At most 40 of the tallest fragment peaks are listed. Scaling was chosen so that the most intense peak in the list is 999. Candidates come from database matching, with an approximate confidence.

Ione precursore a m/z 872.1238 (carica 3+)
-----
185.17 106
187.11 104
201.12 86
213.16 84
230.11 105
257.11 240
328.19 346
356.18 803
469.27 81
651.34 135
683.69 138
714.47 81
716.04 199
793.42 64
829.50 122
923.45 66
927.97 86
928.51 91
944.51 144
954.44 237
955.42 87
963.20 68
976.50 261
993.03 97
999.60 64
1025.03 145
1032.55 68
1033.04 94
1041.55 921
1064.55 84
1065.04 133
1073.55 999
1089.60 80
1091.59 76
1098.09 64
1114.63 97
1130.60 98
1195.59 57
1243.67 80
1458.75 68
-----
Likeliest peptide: [Acetyl]-VDVLPPPPGDRIEPIGIEVEM[Oxidation]QR (good, 90%)
PTMs: acetylation on the N-terminus and oxidation on M21
Elemental formula: C115H188N30O37S
Calculated mass: 2613.3472 Da
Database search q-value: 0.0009
Protein: DNA gyrase subunit A (gyrA, Q0RUP1)
Protein's organism: Frankia alni
Peak assignments:
-----
185.17 106 VL-28 internal
187.11 104 unknown
201.12 86 unknown
213.16 84 VL internal
230.11 105 unknown
257.11 240 b(2)
328.19 346 a(3)
356.18 803 b(3)
469.27 81 b(4)
651.34 135 unknown
683.69 138 unknown
714.47 81 unknown
716.04 199 unknown
793.42 64 y(13)^2+
829.50 122 unknown
923.45 66 unknown
927.97 86 y(16)^2+
928.51 91 unknown
944.51 144 y(17)-64^2+
954.44 237 unknown
955.42 87 unknown
963.20 68 unknown
976.50 261 y(17)^2+
993.03 97 y(18)-64^2+
999.60 64 unknown
1025.03 145 y(18)^2+
1032.55 68 unknown
1033.04 94 unknown
1041.55 921 y(19)-64^2+
1064.55 84 y(19)-18^2+
1065.04 133 y(19)-17^2+
1073.55 999 y(19)^2+
1089.60 80 unknown
1091.59 76 unknown
1098.09 64 unknown
1114.63 97 unknown
1130.60 98 unknown
1195.59 57 unknown
1243.67 80 unknown
1458.75 68 unknown
-----

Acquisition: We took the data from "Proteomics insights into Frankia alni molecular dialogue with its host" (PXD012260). Origin (species): Frankia alni ACN14a. Digestion was done with trypsin. These spectra were measured on Q Exactive.